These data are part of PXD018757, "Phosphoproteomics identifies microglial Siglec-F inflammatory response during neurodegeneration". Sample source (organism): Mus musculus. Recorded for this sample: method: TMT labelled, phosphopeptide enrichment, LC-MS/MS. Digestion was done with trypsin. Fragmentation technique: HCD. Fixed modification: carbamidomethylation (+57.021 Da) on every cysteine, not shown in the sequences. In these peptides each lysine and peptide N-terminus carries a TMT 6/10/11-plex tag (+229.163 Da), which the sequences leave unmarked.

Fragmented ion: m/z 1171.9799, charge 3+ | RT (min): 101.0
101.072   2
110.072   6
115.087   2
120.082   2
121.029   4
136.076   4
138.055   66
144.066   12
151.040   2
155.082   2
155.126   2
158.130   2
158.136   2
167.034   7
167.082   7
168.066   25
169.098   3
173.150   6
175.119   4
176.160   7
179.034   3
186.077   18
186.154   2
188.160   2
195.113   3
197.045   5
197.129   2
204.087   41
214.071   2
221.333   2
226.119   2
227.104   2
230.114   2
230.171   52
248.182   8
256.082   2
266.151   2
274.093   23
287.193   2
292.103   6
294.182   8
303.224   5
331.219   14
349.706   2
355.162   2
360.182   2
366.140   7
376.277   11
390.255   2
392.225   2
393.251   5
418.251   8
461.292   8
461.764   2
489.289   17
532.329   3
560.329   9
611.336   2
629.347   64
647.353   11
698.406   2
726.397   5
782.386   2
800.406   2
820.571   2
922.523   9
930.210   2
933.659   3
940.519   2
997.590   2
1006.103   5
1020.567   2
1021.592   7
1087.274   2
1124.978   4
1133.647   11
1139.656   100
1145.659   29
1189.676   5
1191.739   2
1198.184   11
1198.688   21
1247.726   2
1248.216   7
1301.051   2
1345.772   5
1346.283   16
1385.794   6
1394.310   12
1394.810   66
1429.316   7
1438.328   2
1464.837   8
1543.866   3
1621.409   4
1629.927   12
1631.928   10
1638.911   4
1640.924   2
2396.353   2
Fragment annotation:
m/z 376.277: y1
m/z 820.571: y3
m/z 933.659: y4
m/z 1191.739: y6
m/z 1006.103: y13^2+
m/z 1198.184: y17^2+
m/z 1247.726: y18^2+
m/z 1345.772: y20^2+
m/z 1394.310: y21^2+
m/z 331.219: b1
m/z 418.251: b2
m/z 489.289: b3
m/z 560.329: b4
m/z 997.590: y13-17^2+
m/z 1189.676: y17-17^2+
m/z 1385.794: y21-17^2+
m/z 629.347: b5-98
m/z 726.397: b6-98
m/z 922.523: b8-98
m/z 1021.592: b9-98
m/z 303.224: a1
m/z 390.255: a2
m/z 461.292: a3
m/z 532.329: a4
m/z 230.114: internal SAA
m/z 294.182: internal PPV
m/z 355.162: internal EQP
m/z 393.251: internal PPVV
m/z 101.072: imm Q
m/z 230.171: intact tag
m/z 1198.688: y17^2+ 13C
Sequences that fit: {"TSAAS[+79.9663]PPVVPSAEQPRPIVEEELSKK": 0.99}
Mods: phosphorylation on S5 | Chemical formula: C144[13C]12H261N35[15N]3O50P | Monoisotopic mass: 3512.9100 Da | Matched intensity: 33% | Bonds covered: 13 of 25 | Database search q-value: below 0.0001 | Protein's organism: Mus musculus